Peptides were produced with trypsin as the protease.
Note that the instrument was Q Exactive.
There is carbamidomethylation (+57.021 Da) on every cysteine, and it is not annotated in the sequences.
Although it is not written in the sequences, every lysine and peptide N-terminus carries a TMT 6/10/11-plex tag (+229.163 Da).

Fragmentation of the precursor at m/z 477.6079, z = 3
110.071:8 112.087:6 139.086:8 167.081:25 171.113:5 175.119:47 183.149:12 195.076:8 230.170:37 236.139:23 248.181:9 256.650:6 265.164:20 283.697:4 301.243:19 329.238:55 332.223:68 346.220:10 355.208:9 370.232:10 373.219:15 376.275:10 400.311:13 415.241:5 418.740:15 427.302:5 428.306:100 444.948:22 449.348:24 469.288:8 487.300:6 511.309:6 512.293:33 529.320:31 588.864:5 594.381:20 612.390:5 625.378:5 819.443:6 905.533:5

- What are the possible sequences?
  VVPS(ph)PLPTRR
Reliability: 0.99

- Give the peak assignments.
    112.087 immonium R-NH3
  175.119 y1+
  230.170 intact tag
  256.650 y4-NH3++
  265.164 y4++
  301.243 a1+
  329.238 b1+
  355.208 int(PTR)
  370.232 y6++
  400.311 a2+
  415.241 y3-NH3+
  428.306 b2+
  444.948 prec-H3PO4+++
  511.309 y4-H2O+
  512.293 y4-NH3+
  529.320 y4+
  594.381 b4-H3PO4+
  625.378 y5-NH3+
  905.533 y8-H3PO4+

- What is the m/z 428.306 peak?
  What appears at m/z 428.306 is b2+, namely the first 2 residues (VV), charge 1+.

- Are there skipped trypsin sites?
  1, C-terminal to R9.

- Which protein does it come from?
  Calcium-regulated heat-stable protein 1 (CARHSP1, Q9Y2V2), residues 38 to 47.